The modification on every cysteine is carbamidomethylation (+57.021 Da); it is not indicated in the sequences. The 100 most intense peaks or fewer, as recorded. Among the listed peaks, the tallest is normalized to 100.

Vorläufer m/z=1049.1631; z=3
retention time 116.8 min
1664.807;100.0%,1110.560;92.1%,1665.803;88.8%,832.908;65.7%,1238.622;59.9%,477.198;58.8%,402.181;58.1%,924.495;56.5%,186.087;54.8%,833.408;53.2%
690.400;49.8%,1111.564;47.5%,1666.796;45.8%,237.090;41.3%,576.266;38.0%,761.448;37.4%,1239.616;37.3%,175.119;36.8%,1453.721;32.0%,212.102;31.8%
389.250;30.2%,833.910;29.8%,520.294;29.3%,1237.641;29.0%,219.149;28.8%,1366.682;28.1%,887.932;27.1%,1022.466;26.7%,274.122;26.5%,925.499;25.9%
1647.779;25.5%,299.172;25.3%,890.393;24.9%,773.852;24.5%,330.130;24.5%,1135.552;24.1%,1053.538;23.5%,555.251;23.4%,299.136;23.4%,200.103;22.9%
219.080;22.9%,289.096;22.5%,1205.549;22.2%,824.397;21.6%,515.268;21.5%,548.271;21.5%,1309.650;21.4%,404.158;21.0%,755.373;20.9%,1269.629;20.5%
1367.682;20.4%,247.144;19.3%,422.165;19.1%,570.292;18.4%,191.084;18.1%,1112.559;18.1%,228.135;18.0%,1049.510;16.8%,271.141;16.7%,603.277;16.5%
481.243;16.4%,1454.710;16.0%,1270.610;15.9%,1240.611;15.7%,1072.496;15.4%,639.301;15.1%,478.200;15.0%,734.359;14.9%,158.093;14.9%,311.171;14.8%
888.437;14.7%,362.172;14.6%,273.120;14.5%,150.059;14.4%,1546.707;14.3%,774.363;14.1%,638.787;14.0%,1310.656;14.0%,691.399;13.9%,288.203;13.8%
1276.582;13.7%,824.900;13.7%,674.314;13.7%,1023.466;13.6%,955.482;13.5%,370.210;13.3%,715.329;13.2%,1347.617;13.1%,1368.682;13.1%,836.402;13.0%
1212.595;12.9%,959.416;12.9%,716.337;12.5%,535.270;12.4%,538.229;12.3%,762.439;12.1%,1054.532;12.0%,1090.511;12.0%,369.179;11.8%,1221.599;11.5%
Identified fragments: 175.119 -> y1+, 288.203 -> y2+, 389.250 -> y3+, 520.294 -> y4+, 690.400 -> y6+, 761.448 -> y7+, 924.495 -> y8+, 1053.538 -> y9+, 1110.560 -> y10+, 1238.622 -> y11+, 1309.650 -> y12+, 1366.682 -> y13+, 1453.721 -> y14+, 1664.807 -> y16+, 832.908 -> y16++, 274.122 -> b2+, 402.181 -> b3+, 515.268 -> b4+, 836.402 -> b7+, 1022.466 -> b9+, 1135.552 -> b10+, 158.093 -> y1-NH3+, 1221.599 -> y11-NH3+, 1647.779 -> y16-NH3+, 824.397 -> y16-NH3++, 887.932 -> y17-H2O++, 1205.549 -> b11-NH3+, 186.087 -> internal QG, 191.084 -> internal SM-CO, 200.103 -> internal AQ, 212.102 -> internal PN, 219.080 -> internal SM, 289.096 -> internal CQ, 299.136 -> internal PNS, 555.251 -> internal PNSGAQ, 691.399 -> y6+ isotope, 824.900 -> y16-NH3++ isotope, 833.408 -> y16++ isotope, 833.910 -> y16++ 2nd isotope, 888.437 -> y17-H2O++ isotope, 925.499 -> y8+ isotope, 1023.466 -> b9+ isotope, 1054.532 -> y9+ isotope, 1111.564 -> y10+ isotope, 1112.559 -> y10+ 2nd isotope, 1239.616 -> y11+ isotope, 1240.611 -> y11+ 2nd isotope, 1310.656 -> y12+ isotope, 1367.682 -> y13+ isotope, 1368.682 -> y13+ 2nd isotope, 1665.803 -> y16+ isotope, 1666.796 -> y16+ 2nd isotope
Top hit: LCQITGYDAISMQPNSGAQGEYAGLMTIR
ID confidence: 0.99
Error: -0.1 ppm
Taxon: Ruegeria pomeroyi
Observed mass: 3144.467 Da
Residues whose order the peaks leave open: L1-C2, T5-Y7, D8-A9, S11-Q13, P14-N15, G24-L25

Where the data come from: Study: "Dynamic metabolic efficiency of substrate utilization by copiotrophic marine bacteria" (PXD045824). Species listed for the study: Alteromonas macleodii and Ruegeria pomeroyi DSS-3. The sample: strain: DSS-3; material: cells; medium: acetate. Protease used: trypsin. These spectra were measured on Orbitrap Fusion.